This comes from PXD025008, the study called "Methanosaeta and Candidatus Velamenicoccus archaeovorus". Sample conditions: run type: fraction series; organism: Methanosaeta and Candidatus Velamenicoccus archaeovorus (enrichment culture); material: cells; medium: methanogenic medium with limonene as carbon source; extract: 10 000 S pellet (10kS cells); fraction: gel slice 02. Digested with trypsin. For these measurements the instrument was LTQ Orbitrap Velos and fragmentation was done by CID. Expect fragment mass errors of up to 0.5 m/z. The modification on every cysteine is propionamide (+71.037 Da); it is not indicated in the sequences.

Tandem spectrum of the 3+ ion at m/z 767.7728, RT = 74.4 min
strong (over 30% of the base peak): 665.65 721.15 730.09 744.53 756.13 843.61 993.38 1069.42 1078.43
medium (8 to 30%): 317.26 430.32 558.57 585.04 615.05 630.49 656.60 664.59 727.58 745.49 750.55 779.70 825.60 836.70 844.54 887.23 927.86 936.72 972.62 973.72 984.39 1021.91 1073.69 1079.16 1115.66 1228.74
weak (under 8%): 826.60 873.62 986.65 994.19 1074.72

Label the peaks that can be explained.
1078.43 b19^2
721.15 b12-H2O^2
843.61 y8
730.09 b12^2
665.65 b11^2
744.53 y7 or b6
993.38 b17^2
1069.42 b19-H2O^2
656.60 b11-H2O^2
615.05 b10^2
972.62 y9
836.70 b14^2
936.72 b16^2
779.70 y14^2 or b13^2
630.49 y6
558.57 b9^2
1115.66 b9
1073.69 y10
887.23 b15^2
844.54 y8 isotope
973.72 y9 isotope
1021.91 b18^2
1228.74 b10
825.60 y8-H2O
430.32 y4
317.26 y3
585.04 y11-H2O^2
727.58 y7-NH3 or b6-NH3
873.62 b7
1074.72 y10 isotope
986.65 b8

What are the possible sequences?
* LTIRPYELELTEVNTVLGLK (prob. 99%)